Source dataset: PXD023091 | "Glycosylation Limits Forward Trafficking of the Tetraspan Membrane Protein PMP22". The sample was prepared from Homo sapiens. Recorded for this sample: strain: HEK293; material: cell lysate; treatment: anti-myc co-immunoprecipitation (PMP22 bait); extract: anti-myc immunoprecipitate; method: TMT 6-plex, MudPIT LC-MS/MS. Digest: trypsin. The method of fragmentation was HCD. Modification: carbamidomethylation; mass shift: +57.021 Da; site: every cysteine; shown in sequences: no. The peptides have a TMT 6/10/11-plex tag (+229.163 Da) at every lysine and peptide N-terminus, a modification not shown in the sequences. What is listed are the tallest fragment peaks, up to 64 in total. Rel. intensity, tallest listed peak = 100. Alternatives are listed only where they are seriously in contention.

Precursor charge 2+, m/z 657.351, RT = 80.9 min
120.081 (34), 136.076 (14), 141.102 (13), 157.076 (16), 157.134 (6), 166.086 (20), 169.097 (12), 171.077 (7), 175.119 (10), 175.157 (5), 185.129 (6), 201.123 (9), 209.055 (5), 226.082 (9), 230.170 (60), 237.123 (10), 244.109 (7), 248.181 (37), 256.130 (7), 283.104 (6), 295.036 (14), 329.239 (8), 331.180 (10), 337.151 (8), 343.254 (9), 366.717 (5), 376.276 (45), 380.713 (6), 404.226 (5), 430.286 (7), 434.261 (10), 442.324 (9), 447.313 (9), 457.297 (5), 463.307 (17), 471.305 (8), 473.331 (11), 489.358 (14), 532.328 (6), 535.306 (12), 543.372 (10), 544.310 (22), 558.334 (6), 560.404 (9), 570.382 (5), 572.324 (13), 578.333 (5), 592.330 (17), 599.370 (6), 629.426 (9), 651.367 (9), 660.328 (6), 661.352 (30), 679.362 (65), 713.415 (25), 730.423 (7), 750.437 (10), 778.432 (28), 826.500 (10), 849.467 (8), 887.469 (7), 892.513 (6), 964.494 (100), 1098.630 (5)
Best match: GFTGSVADLAF
Reliability: confident, 99%
Calculated monoisotopic mass: 1312.6866 Da
Matched intensity: 44%
Bond coverage: 9 of 10
Organism: Homo sapiens
Measured neutral mass: 1312.687 Da
Peptide ends: one end was not made by the enzyme
Stretches of unproven order: G1-F2
Peak annotations: [(120.081, "Imm-F"), (166.086, "y1"), (230.170, "cleaved tag"), (237.123, "y2"), (434.261, "b2"), (535.306, "b3"), (592.330, "b4"), (651.367, "a5"), (661.352, "b5-18"), (679.362, "b5"), (750.437, "a6"), (778.432, "b6"), (849.467, "b7"), (964.494, "b8")]